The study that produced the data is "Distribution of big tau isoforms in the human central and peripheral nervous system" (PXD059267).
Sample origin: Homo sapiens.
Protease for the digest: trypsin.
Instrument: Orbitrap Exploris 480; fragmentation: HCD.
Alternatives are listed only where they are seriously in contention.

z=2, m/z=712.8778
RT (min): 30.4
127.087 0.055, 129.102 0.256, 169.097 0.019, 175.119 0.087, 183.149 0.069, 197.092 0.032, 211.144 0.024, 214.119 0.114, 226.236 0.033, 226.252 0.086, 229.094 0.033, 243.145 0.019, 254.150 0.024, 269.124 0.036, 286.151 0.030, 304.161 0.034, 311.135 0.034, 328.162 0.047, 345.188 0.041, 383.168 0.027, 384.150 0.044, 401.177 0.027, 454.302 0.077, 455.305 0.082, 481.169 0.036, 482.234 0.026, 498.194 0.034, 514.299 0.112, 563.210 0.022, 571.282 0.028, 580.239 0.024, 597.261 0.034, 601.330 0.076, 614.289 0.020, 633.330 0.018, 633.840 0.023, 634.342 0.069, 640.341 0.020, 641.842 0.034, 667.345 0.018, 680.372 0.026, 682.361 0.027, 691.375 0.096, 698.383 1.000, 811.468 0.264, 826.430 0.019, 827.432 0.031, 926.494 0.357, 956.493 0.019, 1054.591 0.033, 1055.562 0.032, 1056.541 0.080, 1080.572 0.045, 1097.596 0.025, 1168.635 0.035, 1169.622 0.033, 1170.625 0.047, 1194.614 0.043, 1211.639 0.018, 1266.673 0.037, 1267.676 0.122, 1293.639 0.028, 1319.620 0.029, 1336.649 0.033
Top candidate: VNNK(carb)DLPSPIER (confidence 90%)
Monoisotopic mass: 1423.7419 Da; Error: -0.6 ppm; Explained intensity: 59%; Order not shown by the fragments: V1-N2, P9-I10
Labelled peaks: y1 at 175.119 | int LP-CO at 183.149 | b2-NH3 at 197.092 | int LP at 211.144 | b2 at 214.119 | int NN at 229.094 | y2-H2O at 286.151 | y2 at 304.161 | b3-NH3 at 311.135 | b3 at 328.162 | int NK(carb)D at 401.177 | b4-NH3 at 482.234 | y4 at 514.299 | b5-NH3 at 597.261 | y5 at 601.330 | b5 at 614.289 | y6-H2O at 680.372 | y6 at 698.383 | y7 at 811.468 | y8 at 926.494 | y9-NH3 at 1080.572 | y9 at 1097.596 | y10-NH3 at 1194.614 | y10 at 1211.639